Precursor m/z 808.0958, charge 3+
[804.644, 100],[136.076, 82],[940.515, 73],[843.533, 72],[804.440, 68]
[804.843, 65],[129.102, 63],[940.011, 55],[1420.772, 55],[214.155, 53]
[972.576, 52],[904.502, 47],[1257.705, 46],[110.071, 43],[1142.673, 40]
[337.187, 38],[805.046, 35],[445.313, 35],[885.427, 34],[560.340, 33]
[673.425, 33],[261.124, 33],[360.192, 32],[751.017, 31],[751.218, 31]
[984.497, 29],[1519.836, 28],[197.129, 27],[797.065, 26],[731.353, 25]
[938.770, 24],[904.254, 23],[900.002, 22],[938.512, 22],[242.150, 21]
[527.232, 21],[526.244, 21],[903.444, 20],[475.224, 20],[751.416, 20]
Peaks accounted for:
mz,ion
129.102,y1-H2O+
136.076,imm. Y
214.155,a2+
242.150,b2+
261.124,int(PY)
360.192,int(PYV)
445.313,y4+
526.244,b5-H2O+
527.232,b5-NH3+
560.340,y5+
673.425,y6+
751.416,y14-H2O++
843.533,y8+
885.427,b8-H2O+
903.444,b8+
940.011,y17++
940.515,y17++ 13C
972.576,y9+
984.497,b9-H2O+
1142.673,y11+
1257.705,y12+
1420.772,y13+
1519.836,y14+
Top candidate: QLGMNPYVVYDGLEGLIDGKIK (confidence 99%)
Mods: none | Precursor mass error: +1.7 ppm | Share of listed intensity explained: 60% | From protein: 6-phosphofructokinase (Amuc_0210, B2UMA5) | Location: 29-50 | Protein's organism: Akkermansia muciniphila | Neutral mass: 2421.266 Da

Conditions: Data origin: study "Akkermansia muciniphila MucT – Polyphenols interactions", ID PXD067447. Sample from Akkermansia muciniphila ATCC BAA-835. enzyme=trypsin. Mass spectrometer Orbitrap Exploris 480, fragmentation HCD.